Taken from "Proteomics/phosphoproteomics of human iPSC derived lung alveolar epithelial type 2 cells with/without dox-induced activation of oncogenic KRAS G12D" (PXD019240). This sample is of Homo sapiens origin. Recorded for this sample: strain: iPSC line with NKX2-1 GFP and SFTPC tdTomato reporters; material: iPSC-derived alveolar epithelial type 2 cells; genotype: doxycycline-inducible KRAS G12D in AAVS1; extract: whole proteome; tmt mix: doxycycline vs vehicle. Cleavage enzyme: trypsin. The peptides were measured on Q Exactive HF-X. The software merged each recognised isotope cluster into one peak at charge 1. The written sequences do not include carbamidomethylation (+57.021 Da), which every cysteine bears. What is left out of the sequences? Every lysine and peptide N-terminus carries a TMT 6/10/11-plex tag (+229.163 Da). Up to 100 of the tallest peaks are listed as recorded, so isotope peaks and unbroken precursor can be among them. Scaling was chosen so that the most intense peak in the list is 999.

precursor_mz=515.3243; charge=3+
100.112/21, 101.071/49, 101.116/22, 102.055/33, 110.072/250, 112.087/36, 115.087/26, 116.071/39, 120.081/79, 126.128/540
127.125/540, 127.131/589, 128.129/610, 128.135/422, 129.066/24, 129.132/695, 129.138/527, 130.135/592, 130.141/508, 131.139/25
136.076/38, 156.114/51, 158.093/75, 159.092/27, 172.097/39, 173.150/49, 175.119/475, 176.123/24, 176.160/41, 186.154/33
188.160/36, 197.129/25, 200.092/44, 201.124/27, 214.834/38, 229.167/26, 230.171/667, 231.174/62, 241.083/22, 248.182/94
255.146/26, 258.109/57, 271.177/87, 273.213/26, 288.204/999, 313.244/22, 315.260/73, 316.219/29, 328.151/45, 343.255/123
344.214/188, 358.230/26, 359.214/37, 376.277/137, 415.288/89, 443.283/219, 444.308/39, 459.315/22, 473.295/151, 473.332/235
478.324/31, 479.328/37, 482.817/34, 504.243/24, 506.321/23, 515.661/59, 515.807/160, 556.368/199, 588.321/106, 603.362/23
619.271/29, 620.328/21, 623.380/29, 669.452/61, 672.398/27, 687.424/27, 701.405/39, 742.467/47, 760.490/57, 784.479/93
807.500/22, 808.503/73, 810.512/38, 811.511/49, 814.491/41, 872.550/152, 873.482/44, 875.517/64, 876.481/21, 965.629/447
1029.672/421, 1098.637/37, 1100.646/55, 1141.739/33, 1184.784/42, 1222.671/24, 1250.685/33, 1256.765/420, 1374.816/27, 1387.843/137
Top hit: NVLIN(deam)KDIR (prob. 0.99)
Modifications: deamidation on N5
Monoisotopic mass: 1542.9499 Da
Bonds covered: 8 of 8
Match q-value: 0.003
Source protein: Calreticulin (CALR, P27797)
Residues: 154-162
Order not shown by the fragments: none
What each peak is: 175.119 -> y1 +R, 288.204 -> y2 +I, 760.490 -> y4 +KD, 875.517 -> y5 +N(deam), 344.214 -> b1 +N, 443.283 -> b2 +V, 556.368 -> b3 +L, 669.452 -> b4 +I, 784.479 -> b5 +N(deam), 1141.739 -> b6 +K, 1256.765 -> b7 +D, 158.093 -> y1-NH3, 271.177 -> y2-NH3, 316.219 -> a1, 415.288 -> a2, 588.321 -> int. N(deam)KD, 701.405 -> int. IN(deam)KD, 112.087 -> Imm-R-NH3, 230.171 -> intact tag, 126.128 -> reporter ion, 127.125 -> reporter ion, 127.131 -> reporter ion, 128.129 -> reporter ion, 128.135 -> reporter ion, 129.132 -> reporter ion, 129.138 -> reporter ion, 130.135 -> reporter ion, 130.141 -> reporter ion, 131.139 -> reporter ion, 176.123 -> y1 isotope, 231.174 -> intact tag isotope